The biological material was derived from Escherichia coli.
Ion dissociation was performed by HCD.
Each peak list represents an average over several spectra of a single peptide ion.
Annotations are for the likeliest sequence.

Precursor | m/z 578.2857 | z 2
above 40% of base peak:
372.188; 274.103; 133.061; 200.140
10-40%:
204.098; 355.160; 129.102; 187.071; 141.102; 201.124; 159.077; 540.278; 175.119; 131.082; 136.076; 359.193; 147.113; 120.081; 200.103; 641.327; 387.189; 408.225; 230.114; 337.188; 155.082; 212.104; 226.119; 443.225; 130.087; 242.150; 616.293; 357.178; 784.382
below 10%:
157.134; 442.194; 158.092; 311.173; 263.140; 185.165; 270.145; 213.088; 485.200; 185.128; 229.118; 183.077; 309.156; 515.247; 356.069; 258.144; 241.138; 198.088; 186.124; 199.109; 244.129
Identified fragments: 133.061 = y1 +N, 204.098 = y2 +A, 372.188 = y4 +PA, 443.225 = y5 +A, 540.278 = y6 +P, 641.327 = y7 +T, 159.077 = b2 +SA, 274.103 = b3 +D, 387.189 = b4 +I, 515.247 = b5 +Q, 616.293 = b6 +T, 784.382 = b8 +PA, 187.071 = y2-17, 355.160 = y4-17, 131.082 = a2, 359.193 = a4, 199.109 = TP internal, 201.124 = DI-28 internal, 212.104 = QT-18 internal, 229.118 = DI internal, 230.114 = QT internal, 242.150 = IQ internal, 270.145 = TPA internal, 311.173 = APAA internal, 337.188 = PAPA internal, 357.178 = DIQ internal, 408.225 = PAPAA internal
Leading candidate: SADIQTPAPAAN
Conf.: 99%
Also possible: n/a
PTMs: none
Chemical formula: C48H78N14O19
Explained intensity: 66%
Organism: Escherichia coli